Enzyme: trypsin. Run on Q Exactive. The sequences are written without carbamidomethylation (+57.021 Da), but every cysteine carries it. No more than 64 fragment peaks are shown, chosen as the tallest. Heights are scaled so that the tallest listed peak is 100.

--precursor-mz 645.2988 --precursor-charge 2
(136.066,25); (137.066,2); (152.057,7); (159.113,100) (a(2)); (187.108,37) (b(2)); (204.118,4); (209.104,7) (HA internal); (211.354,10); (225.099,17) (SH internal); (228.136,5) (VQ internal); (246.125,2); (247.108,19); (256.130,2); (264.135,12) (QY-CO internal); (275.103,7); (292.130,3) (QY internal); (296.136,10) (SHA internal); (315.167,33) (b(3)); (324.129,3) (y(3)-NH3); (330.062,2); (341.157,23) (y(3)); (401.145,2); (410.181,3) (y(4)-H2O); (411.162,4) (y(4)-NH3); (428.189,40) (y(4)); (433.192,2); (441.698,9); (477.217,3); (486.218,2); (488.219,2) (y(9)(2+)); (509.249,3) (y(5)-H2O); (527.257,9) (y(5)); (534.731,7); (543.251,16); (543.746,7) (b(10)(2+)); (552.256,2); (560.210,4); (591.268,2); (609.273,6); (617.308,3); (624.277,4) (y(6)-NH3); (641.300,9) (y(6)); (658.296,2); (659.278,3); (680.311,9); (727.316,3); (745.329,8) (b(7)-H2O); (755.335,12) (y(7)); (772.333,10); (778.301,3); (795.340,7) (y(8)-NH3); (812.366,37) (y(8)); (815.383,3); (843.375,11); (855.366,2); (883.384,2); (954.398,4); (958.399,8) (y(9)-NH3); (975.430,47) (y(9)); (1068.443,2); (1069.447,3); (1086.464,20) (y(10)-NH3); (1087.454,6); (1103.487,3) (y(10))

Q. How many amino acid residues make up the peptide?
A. 12 residues.

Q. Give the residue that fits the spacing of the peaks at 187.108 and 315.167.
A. The distance between the peaks is 128.059, which fits the residue mass of glutamine (Q), 128.059.

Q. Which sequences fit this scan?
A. SVQYGNNVSHAN - 99%

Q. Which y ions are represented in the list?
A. y3, y4, y5, y6, y7, y8, y9 and y10.

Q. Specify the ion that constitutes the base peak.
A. Peak m/z 159.113 -> a(2): the first 2 residues (SV), charge 1+, minus CO.

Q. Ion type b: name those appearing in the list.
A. b2, b3 and b10.

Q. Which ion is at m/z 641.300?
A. That's y(6) at m/z 641.300, in other words the last 6 residues (NVSHAN), charge 1+.